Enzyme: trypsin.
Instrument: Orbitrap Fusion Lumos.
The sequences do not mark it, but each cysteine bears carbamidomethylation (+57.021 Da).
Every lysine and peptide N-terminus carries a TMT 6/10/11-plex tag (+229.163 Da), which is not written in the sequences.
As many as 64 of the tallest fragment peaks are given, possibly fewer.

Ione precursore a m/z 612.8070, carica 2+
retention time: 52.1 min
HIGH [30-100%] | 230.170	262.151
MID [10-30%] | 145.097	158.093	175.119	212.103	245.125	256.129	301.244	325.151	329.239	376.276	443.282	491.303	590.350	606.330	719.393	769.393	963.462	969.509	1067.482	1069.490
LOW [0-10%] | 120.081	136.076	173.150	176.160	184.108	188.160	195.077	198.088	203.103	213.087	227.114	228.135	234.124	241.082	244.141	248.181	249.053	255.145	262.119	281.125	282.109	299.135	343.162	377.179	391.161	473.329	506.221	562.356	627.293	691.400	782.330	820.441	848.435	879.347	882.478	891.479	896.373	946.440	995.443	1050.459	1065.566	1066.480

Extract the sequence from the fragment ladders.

For the precursor at m/z 612.8070 in charge state 2+, the neutral mass is 1223.599 Da.

With water plus a proton (19.018) as the starting point, the y ladder from the C-terminus reads:
y1 175.119: +156.101 = R
y2 262.151: +87.032 = S
y3 377.179: +115.028 = D
y4 506.221: +129.042 = E
y6 782.330: +276.109 = possibly E + F
y7 896.373: +114.043 = N
MH+ exceeds the last y ion by 328.23, corresponding to V with the terminal +229.16

We read the b series from the N-terminus, starting from a proton (1.007):
b1 329.239: +328.232 = V with the terminal +229.16
b2 443.282: +114.043 = N
b3 590.350: +147.068 = F
b4 719.393: +129.043 = E
b5 848.435: +129.042 = E
b6 963.462: +115.027 = D
Last b ion to MH+ minus water: 243.13 = possibly R + S

VNFEEDSR, calculated mass 1223.599 Da, is the peptide that was matched.

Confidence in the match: 0.99
Peak identities:
y_1 175.119
y_2 262.151
y_3 377.179
y_4 506.221
y_6 782.330
y_7 896.373
b_1 329.239
b_2 443.282
b_3 590.350
b_4 719.393
b_5 848.435
b_6 963.462
y_1-17 158.093
y_2-18 244.141
y_2-17 245.125
y_7-17 879.347
b_6-17 946.440
a_1 301.244
a_3 562.356
a_4 691.400
a_5 820.441
internal-NF-28 234.124
internal-NF 262.119
internal-NFE 391.161
immonium F 120.081
cleaved tag 230.170